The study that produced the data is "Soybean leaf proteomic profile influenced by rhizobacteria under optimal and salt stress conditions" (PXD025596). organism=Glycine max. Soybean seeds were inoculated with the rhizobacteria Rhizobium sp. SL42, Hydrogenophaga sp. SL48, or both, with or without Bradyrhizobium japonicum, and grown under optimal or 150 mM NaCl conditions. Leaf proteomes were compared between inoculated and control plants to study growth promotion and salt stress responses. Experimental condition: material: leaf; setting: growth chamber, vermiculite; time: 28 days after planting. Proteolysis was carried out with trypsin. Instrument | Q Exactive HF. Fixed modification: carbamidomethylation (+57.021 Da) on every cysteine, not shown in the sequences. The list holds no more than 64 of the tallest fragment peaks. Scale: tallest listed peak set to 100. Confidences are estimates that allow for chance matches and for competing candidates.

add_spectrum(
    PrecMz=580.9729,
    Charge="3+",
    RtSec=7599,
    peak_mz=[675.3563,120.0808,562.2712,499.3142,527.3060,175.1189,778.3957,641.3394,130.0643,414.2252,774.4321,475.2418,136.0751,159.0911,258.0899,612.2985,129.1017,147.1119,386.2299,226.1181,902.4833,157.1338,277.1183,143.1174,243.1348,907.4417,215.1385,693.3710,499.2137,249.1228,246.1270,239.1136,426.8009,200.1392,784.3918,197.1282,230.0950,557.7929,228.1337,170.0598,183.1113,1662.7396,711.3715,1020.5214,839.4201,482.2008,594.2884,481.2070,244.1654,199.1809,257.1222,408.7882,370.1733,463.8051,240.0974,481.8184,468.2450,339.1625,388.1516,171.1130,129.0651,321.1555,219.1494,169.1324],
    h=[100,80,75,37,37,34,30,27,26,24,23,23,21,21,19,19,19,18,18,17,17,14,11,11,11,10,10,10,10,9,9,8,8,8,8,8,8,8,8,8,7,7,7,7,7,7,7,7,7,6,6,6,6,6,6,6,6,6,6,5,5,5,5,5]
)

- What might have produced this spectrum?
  {"SGPQELVQQVLSGGWR": "99%"}

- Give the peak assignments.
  {"675.3563": "y6", "562.2712": "y5", "175.1189": "y1", "774.4321": "y7", "475.2418": "y4", "159.0911": "imm W", "612.2985": "b6", "902.4833": "y8", "499.2137": "b5", "711.3715": "b7", "839.4201": "b8", "594.2884": "b6-H2O", "481.2070": "b5-H2O", "370.1733": "b4", "468.2450": "internal-PQEL"}

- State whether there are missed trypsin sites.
  There are none.

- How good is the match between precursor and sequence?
  The expected m/z is 580.9724, making the error +0.8 ppm.

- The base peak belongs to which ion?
  The ion y6 accounts for m/z 675.3563: the last 6 residues (LSGGWR), charge 1+.

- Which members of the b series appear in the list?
  b4, b5, b6, b7 and b8.